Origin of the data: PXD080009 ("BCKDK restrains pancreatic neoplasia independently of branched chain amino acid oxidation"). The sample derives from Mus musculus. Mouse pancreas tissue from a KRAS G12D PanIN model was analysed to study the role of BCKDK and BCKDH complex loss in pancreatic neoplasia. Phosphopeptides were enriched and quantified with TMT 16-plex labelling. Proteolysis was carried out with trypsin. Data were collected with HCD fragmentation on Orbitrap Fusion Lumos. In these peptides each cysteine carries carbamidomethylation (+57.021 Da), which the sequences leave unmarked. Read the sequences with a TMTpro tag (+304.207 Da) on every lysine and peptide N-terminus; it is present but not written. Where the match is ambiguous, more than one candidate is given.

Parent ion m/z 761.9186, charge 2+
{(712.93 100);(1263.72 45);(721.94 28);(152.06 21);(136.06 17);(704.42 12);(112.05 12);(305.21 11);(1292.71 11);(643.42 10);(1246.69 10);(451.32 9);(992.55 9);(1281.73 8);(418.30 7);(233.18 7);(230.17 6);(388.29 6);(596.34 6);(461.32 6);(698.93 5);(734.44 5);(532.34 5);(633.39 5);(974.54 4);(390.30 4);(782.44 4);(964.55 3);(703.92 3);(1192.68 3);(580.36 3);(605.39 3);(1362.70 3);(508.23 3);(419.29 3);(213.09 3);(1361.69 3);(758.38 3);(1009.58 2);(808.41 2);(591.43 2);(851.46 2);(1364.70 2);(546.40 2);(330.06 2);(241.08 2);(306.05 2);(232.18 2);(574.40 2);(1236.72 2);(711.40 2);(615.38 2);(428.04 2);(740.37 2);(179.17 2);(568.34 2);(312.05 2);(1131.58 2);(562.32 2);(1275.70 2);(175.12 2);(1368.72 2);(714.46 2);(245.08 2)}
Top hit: RLS[+79.9663]AMEK
Confidence: confident, 99%
Modifications: phosphorylation on S3
Mass error: -0.6 ppm
Intensity explained: 35%
Bond coverage: 6 of 6
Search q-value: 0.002
Order not shown by the fragments: none
Matched peaks: 451.32 (y1), 580.36 (y2), 711.40 (y3), 782.44 (y4), 461.32 (b1), 574.40 (b2), 851.46 (y5-H3PO4), 964.55 (y6-H3PO4), 643.42 (b3-H3PO4), 714.46 (b4-H3PO4), 974.54 (b6-H3PO4), 546.40 (a2), 712.93 (p-H3PO4++), 305.21 (intact tag)